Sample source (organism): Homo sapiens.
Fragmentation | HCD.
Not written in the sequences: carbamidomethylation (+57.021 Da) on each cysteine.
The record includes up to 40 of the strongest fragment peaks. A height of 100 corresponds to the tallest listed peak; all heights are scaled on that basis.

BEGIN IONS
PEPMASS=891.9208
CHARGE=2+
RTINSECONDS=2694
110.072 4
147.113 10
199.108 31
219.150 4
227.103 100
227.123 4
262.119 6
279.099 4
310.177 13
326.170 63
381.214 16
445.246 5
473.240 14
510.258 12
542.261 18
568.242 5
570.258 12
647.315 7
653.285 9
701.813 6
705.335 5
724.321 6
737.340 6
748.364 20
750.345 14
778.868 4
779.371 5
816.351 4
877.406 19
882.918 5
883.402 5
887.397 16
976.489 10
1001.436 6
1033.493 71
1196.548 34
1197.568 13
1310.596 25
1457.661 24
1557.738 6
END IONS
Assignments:
* 147.113 = y1 +K
* 310.177 = y2 +Y
* 381.214 = y3 +A
* 510.258 = y4 +E
* 647.315 = y5 +H
* 748.364 = y6 +T
* 877.406 = y7 +E
* 976.489 = y8 +V
* 1033.493 = y9 +G
* 1196.548 = y10 +Y
* 1310.596 = y11 +N
* 1457.661 = y12 +F
* 778.868 = y13++ +V
* 227.103 = b2 +PE
* 326.170 = b3 +V
* 473.240 = b4 +F
* 750.345 = b6 +NY
* 701.813 = b12++
* 737.340 = b13++ +A
* 570.258 = b5-NH3
* 199.108 = a2
* 445.246 = a4
* 882.918 = prec-H2O++
* 883.402 = prec-NH3++
* 262.119 = int. FN
* 110.072 = imm. H
* 779.371 = y13++ isotope
ID: PEVFNYGVETHEAYK, firm
Theoretical neutral mass: 1781.8261 Da
Intensity explained: 84%
Source protein: Ribosyldihydronicotinamide dehydrogenase [quinone] (NQO2, P16083)
Neutral mass: 1781.827 Da